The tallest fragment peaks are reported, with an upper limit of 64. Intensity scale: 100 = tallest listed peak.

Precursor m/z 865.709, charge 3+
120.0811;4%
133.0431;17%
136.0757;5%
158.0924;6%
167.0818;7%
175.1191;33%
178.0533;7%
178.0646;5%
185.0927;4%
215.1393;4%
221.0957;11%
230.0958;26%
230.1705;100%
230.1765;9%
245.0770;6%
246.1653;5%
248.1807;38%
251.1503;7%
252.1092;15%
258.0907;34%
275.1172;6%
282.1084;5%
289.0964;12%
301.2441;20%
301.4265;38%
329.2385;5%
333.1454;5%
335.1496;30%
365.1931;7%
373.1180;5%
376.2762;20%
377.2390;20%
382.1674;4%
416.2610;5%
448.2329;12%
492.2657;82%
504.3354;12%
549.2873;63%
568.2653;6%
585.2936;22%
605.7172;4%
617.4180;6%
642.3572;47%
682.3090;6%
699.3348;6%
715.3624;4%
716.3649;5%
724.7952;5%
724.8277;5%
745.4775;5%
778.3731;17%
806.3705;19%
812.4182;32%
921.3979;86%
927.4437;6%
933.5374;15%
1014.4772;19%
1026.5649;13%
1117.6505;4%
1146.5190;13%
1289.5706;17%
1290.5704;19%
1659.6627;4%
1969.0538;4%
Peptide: (+229.16)-FDGPC(+57.02)DPC(+57.02)QGSMSDLNHIC(+57.02)R [0.99]
Modifications: a TMT 6/10/11-plex tag on the N-terminus, carbamidomethylation on C5, carbamidomethylation on C8 and carbamidomethylation on C19 | Elemental formula: C102[13C]4H164N31[15N]O36S4 | Theoretical neutral mass: 2594.0973 Da | Intensity explained: 67% | Observed mass: 2594.105 Da | Order not fixed by the main ion series: P4-C5, P7-Q9, G10-M12
Annotation: 120.0811: immonium F; 133.0431: immonium C(cam); 158.0924: y1-17; 175.1191: y1; 230.0958: internal PC(+57.02)-28; 230.1705: cleaved tag; 251.1503: internal HI; 252.1092: internal NH; 258.0907: internal PC(+57.02); 289.0964: internal C(+57.02)Q; 335.1496: y2; 365.1931: internal LNH; 373.1180: internal PC(+57.02)D; 377.2390: b1; 448.2329: y3; 492.2657: b2; 549.2873: b3; 568.2653: y4-17; 585.2936: y4; 682.3090: y5-17; 699.3348: y5; 778.3731: a5; 806.3705: b5; 812.4182: y6; 921.3979: b6; 927.4437: y7; 1014.4772: y8; 1289.5706: y11; 1290.5704: y11+i

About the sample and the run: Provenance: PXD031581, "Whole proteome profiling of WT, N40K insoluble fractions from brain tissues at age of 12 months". Sample species: Mus musculus. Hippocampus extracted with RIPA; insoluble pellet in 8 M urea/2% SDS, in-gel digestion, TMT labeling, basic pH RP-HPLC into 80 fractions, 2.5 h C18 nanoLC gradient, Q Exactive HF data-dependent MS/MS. Experimental condition: run type: fraction series; material: hippocampus; time: 12 months of age; extract: RIPA-insoluble fraction (8 M urea, 2% SDS); tmt mix: wild type and N40K transgenic; fraction: 33. The protease used was trypsin. The mass spectrometer used was Q Exactive HF, with HCD as the fragmentation method.